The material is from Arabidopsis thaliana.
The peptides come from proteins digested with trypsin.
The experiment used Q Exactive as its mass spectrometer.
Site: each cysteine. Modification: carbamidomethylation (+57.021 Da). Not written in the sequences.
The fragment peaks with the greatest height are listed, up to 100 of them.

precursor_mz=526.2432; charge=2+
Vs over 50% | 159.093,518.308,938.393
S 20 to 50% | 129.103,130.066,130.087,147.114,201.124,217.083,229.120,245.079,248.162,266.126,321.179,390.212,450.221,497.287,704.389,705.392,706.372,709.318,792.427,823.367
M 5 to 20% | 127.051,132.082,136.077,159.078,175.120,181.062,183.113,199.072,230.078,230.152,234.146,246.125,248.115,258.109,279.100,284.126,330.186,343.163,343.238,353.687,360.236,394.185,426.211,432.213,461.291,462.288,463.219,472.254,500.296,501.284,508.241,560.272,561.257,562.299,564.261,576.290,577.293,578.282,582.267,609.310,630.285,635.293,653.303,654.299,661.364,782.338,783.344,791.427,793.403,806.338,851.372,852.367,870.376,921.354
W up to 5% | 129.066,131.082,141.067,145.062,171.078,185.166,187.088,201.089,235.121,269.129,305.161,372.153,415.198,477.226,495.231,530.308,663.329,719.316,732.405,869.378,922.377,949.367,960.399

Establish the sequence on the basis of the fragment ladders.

Charge 2+ and m/z 526.2432 put the neutral mass of the precursor at 1050.472 Da.

y ions, from the C-terminus, starting at water plus a proton (19.018):
y1 147.114: +128.096 = K
y2 234.146: +87.032 = S
y3 321.179: +87.033 = S
y4 450.221: +129.042 = E
y5 578.282: +128.061 = Q
y6 709.318: +131.036 = M
y7 823.367: +114.049 = N
y8 938.393: +115.026 = D
How far from the last y ion to MH+? 113.09 = L/I

b ladder, starting at 1.007 for a proton, read from the N-terminus:
b2 229.120: +228.113 = a gap (could be D + L/I, or E + V, or M + P, in either order)
b3 343.163: +114.043 = N

For the matched peptide, IDNMQESSK, the calculated mass is 1050.465 Da. The masses do not tell L from I, so that choice is not read from the ladders.

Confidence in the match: 99%
What each peak is: 129.103 = y_1-H2O, 130.087 = y_1-NH3, 147.114 = y_1, 201.124 = a_2, 229.120 = b_2, 234.146 = y_2, 321.179 = y_3, 343.163 = b_3, 432.213 = y_4-H2O, 450.221 = y_4, 560.272 = y_5-H2O, 561.257 = y_5-NH3, 578.282 = y_5, 709.318 = y_6, 806.338 = y_7-NH3, 823.367 = y_7, 938.393 = y_8